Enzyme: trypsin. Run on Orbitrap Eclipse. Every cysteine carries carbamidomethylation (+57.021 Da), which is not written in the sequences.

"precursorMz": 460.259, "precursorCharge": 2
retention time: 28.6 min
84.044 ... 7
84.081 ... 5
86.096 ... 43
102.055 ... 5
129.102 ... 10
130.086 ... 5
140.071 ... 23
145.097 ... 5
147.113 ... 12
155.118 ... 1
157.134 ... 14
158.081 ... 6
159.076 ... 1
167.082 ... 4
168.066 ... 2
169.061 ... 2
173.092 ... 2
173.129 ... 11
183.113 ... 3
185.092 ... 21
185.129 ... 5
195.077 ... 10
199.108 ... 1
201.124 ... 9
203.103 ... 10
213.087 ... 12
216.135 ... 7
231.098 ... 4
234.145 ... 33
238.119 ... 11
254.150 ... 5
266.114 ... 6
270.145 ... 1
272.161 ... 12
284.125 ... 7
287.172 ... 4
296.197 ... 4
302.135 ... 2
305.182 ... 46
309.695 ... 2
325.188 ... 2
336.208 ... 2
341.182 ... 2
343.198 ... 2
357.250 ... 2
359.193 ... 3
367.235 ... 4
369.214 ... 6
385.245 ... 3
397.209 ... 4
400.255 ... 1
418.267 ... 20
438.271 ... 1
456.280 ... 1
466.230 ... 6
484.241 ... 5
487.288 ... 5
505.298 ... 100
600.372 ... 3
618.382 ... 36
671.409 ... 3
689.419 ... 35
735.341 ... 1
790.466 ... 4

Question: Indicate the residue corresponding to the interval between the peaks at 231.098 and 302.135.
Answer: The gap comes to 71.037. The residue that fits is alanine (A), residue mass 71.037.

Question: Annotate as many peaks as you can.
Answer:
ion	m/z
E-H2O immonium	84.044
K-NH3 immonium	84.081
L/I immonium	86.096
a1	102.055
y1-H2O	129.102
y1-NH3	130.086
internal-TA-CO	145.097
y1	147.113
internal-AL-CO	157.134
internal-AS	159.076
internal-TA	173.092
internal-AL	185.129
y4-NH3++	201.124
a2	203.103
b2-H2O	213.087
y2-H2O	216.135
b2	231.098
y2	234.145
internal-ALS-H2O	254.150
internal-ALS	272.161
b3-H2O	284.125
y3-H2O	287.172
b3	302.135
y3	305.182
y6++	309.695
y7-H2O++	336.208
internal-SIAS	359.193
internal-ALSI	385.245
b4-H2O	397.209
y4-H2O	400.255
y4	418.267
b5-H2O	484.241
y5-H2O	487.288
y5	505.298
y6-H2O	600.372
y6	618.382
y7-H2O	671.409
y7	689.419
y8	790.466

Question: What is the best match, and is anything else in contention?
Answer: ETALSIASK (confident, 99%)

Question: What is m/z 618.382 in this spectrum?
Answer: That peak, m/z 618.382, is y6: the last 6 residues (LSIASK), charge 1+.

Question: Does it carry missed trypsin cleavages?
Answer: No missed sites.

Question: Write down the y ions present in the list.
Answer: y1, y2, y3, y4, y5, y6, y7 and y8.